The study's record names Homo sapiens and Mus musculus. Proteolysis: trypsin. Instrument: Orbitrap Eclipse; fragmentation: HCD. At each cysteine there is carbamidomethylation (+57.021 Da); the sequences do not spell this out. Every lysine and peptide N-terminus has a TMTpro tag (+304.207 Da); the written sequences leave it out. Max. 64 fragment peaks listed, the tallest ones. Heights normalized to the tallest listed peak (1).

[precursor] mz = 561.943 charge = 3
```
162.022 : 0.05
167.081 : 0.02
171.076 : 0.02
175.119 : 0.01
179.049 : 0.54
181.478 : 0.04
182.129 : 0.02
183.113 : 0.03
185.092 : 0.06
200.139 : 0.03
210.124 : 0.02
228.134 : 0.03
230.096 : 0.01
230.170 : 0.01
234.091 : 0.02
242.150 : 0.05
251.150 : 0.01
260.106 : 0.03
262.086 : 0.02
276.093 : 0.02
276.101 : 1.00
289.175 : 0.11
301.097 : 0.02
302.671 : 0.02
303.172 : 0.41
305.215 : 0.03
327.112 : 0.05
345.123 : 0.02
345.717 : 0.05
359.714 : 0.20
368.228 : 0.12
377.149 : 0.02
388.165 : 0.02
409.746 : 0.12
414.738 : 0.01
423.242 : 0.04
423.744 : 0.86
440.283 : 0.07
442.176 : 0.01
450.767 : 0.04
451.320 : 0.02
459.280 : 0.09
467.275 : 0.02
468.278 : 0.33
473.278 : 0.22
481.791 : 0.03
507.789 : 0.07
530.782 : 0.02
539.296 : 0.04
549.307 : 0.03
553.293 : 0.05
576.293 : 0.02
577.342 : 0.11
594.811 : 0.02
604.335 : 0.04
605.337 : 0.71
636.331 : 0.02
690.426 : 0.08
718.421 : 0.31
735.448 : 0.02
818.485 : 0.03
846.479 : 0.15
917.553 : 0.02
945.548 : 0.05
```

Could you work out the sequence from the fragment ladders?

The neutral mass calculated from the precursor m/z 561.943 and charge 3+ is 1682.807 Da.

y series read C-terminus first; origin at water plus a proton (19.018):
y1 179.049: +160.031 = C(+57.02)
y2 276.101: +97.052 = P
y3 377.149: +101.048 = T
Difference between MH+ and the last y ion: 1306.67 = a gap, left open

b series, N-terminal residue first, counted from a proton (1.007):
b1 468.278: +467.271 = Y with the terminal +304.21
b2 605.337: +137.059 = H
b3 718.421: +113.084 = L/I
b4 846.479: +128.058 = Q
b5 945.548: +99.069 = V

From b 945.548, y 377.149 and the neutral mass: 362.12 = a gap, left open

Reading, N- to C-terminus: YHLQV[362.12]TPC (unresolved stretches are given as masses). I and L are not distinguished.

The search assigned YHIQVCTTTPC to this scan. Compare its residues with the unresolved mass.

- C[Carbamidomethyl]TT: calculated 362.126, observed 362.12
Peptide mass: 1682.808 Da (calculated).

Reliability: confident, 99%
Ion assignments:
  179.049 y1
  276.101 y2
  377.149 y3
  468.278 b1
  605.337 b2
  303.172 b2++
  718.421 b3
  359.714 b3++
  846.479 b4
  423.744 b4++
  945.548 b5
  473.278 b5++
  553.293 b6++
  414.738 b4-H2O++
  594.811 b7-H2O++
  440.283 a1
  577.342 a2
  690.426 a3
  818.485 a4
  917.553 a5
  200.139 internal-QV-CO
  228.134 internal-QV
  234.091 internal-CT-CO
  242.150 internal-IQ
  251.150 internal-HI
  260.106 internal-VC
  262.086 internal-CT
  388.165 internal-QVC
  305.215 whole tag